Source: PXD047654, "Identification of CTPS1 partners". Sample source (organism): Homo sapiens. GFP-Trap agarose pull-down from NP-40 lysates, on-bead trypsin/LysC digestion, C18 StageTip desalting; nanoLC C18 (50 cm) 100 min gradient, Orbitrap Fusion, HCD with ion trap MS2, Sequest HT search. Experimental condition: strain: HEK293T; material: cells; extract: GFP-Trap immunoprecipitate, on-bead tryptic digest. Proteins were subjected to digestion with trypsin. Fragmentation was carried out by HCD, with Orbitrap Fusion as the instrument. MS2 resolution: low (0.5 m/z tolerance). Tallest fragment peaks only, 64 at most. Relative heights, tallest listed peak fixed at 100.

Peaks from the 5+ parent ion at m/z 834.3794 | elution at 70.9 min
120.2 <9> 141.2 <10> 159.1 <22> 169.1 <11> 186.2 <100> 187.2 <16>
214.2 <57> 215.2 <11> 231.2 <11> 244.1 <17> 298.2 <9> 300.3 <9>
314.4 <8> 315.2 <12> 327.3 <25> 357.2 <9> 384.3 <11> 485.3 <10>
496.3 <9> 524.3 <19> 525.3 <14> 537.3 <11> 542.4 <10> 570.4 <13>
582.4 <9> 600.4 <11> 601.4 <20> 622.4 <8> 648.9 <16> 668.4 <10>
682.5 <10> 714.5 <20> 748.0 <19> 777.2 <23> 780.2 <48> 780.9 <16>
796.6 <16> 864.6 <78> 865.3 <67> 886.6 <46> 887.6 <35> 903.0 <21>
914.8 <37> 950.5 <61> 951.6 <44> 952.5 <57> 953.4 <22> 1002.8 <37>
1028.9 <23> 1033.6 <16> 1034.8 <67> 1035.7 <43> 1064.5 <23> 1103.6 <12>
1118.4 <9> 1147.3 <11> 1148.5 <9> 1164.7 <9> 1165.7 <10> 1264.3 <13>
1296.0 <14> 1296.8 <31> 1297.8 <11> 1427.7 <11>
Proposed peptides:
#1 NVLGWQDANSTEFDPTTSHPVVVDMPEHNPGQMGGTM[Oxidation]R, 80%
#2 NVLGWQDANSTEFDPTTSHPVVVDMPEHNPGQM[Oxidation]GGTMR, 15%
Positional isomers that this scan does not fully resolve.
Source protein: CTP synthase 1 (CTPS1, P17812)
Position in protein: 412-449
Organism: Homo sapiens
Measured neutral mass: 4166.861 Da
Identified fragments, assuming the first: 120.2 = Imm-F; 159.1 = Imm-W; 186.2 = a2; 214.2 = b2; 327.3 = b3; 384.3 = b4; 537.3 = y5; 542.4 = a5; 570.4 = b5; 601.4 = y11^2; 668.4 = y6; 714.5 = y13^2; 780.2 = y14^2; 796.6 = y7 or b7-17; 864.6 = y24^3; 903.0 = y25^3; 950.5 = y9; 951.6 = y9 iso1; 1028.9 = y28^3; 1034.8 = y19^2; 1064.5 = y10; 1427.7 = y13